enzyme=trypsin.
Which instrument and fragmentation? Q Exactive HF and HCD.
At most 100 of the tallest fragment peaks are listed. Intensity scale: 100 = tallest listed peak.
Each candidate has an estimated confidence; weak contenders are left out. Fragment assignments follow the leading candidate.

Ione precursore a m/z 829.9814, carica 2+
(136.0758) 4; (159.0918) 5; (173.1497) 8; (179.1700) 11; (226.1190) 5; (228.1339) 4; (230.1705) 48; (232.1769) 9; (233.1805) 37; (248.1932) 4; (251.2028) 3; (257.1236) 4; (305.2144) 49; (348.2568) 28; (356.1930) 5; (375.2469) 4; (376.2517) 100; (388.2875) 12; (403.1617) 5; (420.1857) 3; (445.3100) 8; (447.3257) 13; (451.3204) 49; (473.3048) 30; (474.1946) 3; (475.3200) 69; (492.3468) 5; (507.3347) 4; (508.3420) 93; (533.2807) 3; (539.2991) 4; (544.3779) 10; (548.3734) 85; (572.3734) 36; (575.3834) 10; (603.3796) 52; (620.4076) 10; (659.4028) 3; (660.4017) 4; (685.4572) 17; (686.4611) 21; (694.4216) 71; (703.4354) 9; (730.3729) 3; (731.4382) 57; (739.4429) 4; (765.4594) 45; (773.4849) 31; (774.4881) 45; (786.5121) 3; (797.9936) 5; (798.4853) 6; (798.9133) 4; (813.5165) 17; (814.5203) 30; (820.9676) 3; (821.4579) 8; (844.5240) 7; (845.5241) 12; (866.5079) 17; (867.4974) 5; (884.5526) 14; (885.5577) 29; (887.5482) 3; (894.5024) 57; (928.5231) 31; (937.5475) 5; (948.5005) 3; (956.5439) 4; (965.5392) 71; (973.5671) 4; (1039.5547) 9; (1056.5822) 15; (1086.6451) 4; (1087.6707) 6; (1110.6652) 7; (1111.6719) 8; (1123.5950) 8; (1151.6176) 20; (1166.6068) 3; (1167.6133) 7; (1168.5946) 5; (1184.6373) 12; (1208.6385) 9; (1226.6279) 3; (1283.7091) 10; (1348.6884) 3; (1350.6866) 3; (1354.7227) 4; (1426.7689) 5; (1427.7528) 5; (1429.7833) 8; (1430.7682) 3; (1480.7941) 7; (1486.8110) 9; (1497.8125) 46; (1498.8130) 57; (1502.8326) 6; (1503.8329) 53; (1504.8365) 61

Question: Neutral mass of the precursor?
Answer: 1657.948 Da, obtained as 2 × (m/z − 1.00728).

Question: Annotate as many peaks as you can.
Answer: 451.3204: y1; 508.3420: y2; 694.4216: y3; 765.4594: y4; 928.5231: y5; 1056.5822: y6; 1184.6373: y7; 1283.7091: y8; 376.2517: b1; 475.3200: b2; 603.3796: b3; 731.4382: b4; 894.5024: b5; 965.5392: b6; 1151.6176: b7; 1208.6385: b8; 1039.5547: y6-NH3; 1167.6133: y7-NH3; 348.2568: a1; 447.3257: a2; 575.3834: a3; 866.5079: a5; 937.5475: a6; 820.9676: precursor-H2O²⁺; 228.1339: int VQ; 257.1236: int QQ; 356.1930: int VQQ; 420.1857: int QQY; 136.0758: imm Y; 159.0918: imm W; 305.2144: tag ion

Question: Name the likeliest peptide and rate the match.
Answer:
* (tmtpro)-AVQQYAWGK(tmtpro): 99%